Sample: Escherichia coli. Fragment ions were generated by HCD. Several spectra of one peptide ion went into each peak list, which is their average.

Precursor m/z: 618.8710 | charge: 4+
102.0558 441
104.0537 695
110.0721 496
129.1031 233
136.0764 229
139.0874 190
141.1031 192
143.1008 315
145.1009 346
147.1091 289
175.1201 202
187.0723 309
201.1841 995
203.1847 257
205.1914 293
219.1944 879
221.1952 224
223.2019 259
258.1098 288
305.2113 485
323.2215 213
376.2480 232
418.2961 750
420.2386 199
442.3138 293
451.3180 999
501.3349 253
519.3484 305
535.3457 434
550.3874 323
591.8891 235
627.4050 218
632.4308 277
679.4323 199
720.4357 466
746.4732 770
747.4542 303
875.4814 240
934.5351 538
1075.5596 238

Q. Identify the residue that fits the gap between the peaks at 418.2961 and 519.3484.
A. The residue matching the gap of 101.0523 is threonine (T), residue mass 101.0477.

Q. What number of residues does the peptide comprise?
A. 15 residues long.

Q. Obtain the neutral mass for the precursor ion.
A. 2471.455 Da, calculated as (m/z − 1.00728) × 4.

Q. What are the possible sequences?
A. (+304.21)-ITLNMGVGEAIADK(+304.21)K(+304.21)
Match confidence: 99%

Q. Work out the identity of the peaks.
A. 102.0558 is immonium E, 104.0537 is immonium M, 187.0723 is int(GE), 258.1098 is int(GEA), 305.2113 is whole tag, 418.2961 is b1, 442.3138 is y2++, 451.3180 is y1, 501.3349 is b2-H2O, 519.3484 is b2, 535.3457 is y4++, 591.8891 is y5++, 627.4050 is y6++, 632.4308 is b3, 720.4357 is y8++, 746.4732 is b4, 934.5351 is b6